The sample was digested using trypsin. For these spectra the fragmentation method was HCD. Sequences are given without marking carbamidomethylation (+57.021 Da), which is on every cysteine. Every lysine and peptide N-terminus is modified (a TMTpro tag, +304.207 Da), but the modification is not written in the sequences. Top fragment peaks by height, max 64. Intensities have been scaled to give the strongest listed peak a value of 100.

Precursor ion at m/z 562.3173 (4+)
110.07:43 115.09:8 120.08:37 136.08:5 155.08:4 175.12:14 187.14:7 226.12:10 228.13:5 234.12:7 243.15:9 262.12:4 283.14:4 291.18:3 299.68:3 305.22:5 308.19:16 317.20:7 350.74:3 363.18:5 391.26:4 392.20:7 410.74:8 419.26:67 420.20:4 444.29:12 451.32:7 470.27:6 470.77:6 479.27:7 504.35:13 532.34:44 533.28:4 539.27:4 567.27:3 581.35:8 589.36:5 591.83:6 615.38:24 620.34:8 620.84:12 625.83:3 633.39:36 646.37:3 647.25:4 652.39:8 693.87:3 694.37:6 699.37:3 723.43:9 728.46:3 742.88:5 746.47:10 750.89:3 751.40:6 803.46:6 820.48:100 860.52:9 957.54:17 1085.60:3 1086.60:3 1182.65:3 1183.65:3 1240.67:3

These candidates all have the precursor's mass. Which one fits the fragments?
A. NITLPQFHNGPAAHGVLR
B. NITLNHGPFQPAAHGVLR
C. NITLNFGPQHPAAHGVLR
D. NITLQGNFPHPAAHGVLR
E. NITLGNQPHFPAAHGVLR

Choose C, NITLNFGPQHPAAHGVLR. b and y ions matched in the spectrum: 13 for A, 15 for B, 21 for C, 15 for D and 13 for E.

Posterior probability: 99%
Annotated peaks: 175.12: y1+, 444.29: y4+, 581.35: y5+, 291.18: y5++, 652.39: y6+, 723.43: y7+, 820.48: y8+, 410.74: y8++, 957.54: y9+, 479.27: y9++, 1085.60: y10+, 1182.65: y11+, 591.83: y11++, 620.34: y12++, 693.87: y13++, 750.89: y14++, 419.26: b1+, 532.34: b2+, 633.39: b3+, 746.47: b4+, 860.52: b5+, 803.46: y8-NH3+, 615.38: b3-H2O+, 728.46: b4-H2O+, 391.26: a1+, 504.35: a2+, 155.08: GP internal, 226.12: PQ internal, 228.13: LN internal, 234.12: NF-CO internal, 262.12: NF internal, 283.14: GPQ internal, 363.18: PQH internal, 420.20: GPQH internal, 533.28: PAAHGV internal, 110.07: imm(H), 120.08: imm(F), 305.22: cleaved tag, 620.84: y12++ M+1, 1086.60: y10+ M+1, 1183.65: y11+ M+1